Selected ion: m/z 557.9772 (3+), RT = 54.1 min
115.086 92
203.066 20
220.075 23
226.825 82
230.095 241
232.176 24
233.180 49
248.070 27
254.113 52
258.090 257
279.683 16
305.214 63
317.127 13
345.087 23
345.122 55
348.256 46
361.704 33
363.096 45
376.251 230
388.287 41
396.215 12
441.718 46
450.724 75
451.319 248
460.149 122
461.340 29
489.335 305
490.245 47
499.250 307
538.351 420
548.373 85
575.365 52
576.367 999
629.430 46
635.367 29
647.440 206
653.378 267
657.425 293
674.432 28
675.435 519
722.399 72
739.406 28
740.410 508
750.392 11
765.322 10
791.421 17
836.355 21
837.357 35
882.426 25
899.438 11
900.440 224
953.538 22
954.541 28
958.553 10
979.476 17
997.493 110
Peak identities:
  203.066 internal SD
  220.075 internal C(+57.02)S-CO
  230.095 internal PC(+57.02)-CO
  248.070 internal C(+57.02)S
  258.090 internal PC(+57.02)
  305.214 intact tag
  345.087 internal C(+57.02)SD-H2O
  345.122 internal PC(+57.02)S
  348.256 a1
  361.704 y4-H2O++
  363.096 internal C(+57.02)SD
  376.251 b1
  441.718 y5-H2O++
  450.724 y5++
  451.319 y1
  460.149 internal PC(+57.02)SD
  461.340 a2
  489.335 b2
  490.245 y6-H2O++
  499.250 y6++
  538.351 y2
  548.373 a3
  576.367 b3
  635.367 y3-H2O
  647.440 a4
  653.378 y3
  657.425 b4-H2O
  675.435 b4
  722.399 y4-H2O
  740.410 y4
  882.426 y5-H2O
  900.440 y5
  979.476 y6-H2O
  997.493 y6
Candidates:
* (+304.21)-ALSVPC(+57.02)SDSK(+304.21): 0.99
Theoretical neutral mass: 1670.9159 Da
Precursor error: -3.6 ppm
Share of listed intensity explained: 90%
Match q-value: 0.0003
Residues whose order the peaks leave open: none

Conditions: The proteins were cleaved with trypsin. MS used: Orbitrap Fusion Lumos.